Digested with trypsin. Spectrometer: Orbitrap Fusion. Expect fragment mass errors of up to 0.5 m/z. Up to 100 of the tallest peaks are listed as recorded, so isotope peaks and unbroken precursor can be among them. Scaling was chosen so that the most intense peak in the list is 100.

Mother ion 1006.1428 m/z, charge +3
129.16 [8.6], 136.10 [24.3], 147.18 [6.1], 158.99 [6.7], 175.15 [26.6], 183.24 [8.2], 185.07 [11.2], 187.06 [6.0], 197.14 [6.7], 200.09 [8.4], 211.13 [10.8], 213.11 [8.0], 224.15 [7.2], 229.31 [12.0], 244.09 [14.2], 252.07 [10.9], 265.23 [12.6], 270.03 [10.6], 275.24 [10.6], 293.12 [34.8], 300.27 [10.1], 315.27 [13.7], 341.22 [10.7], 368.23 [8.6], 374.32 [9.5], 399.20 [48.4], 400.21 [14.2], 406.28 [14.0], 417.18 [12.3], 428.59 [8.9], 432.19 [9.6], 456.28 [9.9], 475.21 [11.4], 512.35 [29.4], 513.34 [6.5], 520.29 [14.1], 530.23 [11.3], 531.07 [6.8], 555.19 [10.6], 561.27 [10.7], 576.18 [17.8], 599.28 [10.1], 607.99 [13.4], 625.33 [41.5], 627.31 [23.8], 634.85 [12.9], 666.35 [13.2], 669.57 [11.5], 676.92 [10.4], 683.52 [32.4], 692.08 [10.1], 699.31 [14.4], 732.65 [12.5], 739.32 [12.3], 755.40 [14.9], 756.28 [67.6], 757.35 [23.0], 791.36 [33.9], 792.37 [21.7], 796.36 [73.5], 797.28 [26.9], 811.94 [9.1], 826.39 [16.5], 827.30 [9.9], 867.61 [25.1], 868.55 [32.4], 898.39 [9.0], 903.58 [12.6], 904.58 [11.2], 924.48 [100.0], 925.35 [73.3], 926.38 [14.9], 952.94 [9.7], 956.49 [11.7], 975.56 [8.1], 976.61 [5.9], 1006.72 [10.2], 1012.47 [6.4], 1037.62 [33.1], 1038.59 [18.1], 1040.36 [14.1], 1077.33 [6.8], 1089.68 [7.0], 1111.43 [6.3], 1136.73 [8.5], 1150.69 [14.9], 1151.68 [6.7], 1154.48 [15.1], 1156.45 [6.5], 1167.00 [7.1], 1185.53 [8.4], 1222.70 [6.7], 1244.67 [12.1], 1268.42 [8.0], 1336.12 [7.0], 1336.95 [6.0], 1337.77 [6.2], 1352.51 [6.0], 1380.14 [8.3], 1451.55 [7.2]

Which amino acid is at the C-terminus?
The residue is arginine (R).

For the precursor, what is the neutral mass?
3015.407 Da. Working: subtract the proton mass 1.00728 from the m/z, then multiply by 3.

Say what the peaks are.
[(175.15, "y1 +R"), (432.19, "y4 +AGE"), (576.18, "y6 +GS"), (739.32, "y7 +Y"), (796.36, "y8 +G"), (867.61, "y9 +A"), (924.48, "y10 +G"), (1037.62, "y11 +I"), (1150.69, "y12 +L"), (1451.55, "y28(2+)"), (252.07, "b2 +NH"), (399.20, "b3 +M(ox)"), (200.09, "b3(2+)"), (512.35, "b4 +I"), (625.33, "b5 +I"), (756.28, "b6 +M"), (520.29, "b9(2+) +PDA"), (1154.48, "b10 +D"), (692.08, "b12(2+) +LD"), (791.36, "b14(2+) +QA"), (898.39, "b16(2+) +VD"), (1111.43, "b21(2+)"), (224.15, "a2"), (136.10, "Y immonium"), (400.21, "b3 isotope"), (513.34, "b4 isotope"), (757.35, "b6 isotope"), (797.28, "y8 isotope"), (925.35, "y10 isotope"), (1038.59, "y11 isotope"), (1151.68, "y12 isotope")]

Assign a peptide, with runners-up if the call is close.
NHM(ox)IIMPDADLDQAVDALIGAGYGSAGER
Probability correct: 0.99

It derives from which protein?
methylmalonate-semialdehyde dehydrogenase (CoA acylating) (mmsA, I7F8Q0), residues 253 to 281.

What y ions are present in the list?
y1, y4, y6, y7, y8, y9, y10, y11, y12 and y28.

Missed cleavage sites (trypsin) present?
None.

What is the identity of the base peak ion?
Identity of m/z 924.48: y10 - the last 10 residues (GAGYGSAGER), charge 1+.